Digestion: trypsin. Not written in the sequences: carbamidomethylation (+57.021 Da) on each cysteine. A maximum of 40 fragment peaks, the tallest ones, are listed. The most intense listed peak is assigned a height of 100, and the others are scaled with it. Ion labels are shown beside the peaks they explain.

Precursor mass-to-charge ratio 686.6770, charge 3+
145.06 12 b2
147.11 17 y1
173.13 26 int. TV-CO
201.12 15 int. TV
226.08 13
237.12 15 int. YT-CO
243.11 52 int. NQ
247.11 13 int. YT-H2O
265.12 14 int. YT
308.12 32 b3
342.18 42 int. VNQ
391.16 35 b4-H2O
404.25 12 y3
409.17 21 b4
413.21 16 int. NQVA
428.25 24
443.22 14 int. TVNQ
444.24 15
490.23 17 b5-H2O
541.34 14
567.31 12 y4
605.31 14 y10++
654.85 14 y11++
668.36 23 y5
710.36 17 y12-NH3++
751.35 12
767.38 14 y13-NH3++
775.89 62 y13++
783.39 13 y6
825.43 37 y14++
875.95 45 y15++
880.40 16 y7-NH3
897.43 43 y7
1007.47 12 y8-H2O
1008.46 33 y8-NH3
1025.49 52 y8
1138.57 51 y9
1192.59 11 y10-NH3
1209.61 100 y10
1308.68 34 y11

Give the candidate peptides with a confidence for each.
SGYTVNQVAIQNDTYKEK (very strong, 99%)

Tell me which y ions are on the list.
y1, y3, y4, y5, y6, y7, y8, y9, y10, y11, y13, y14 and y15.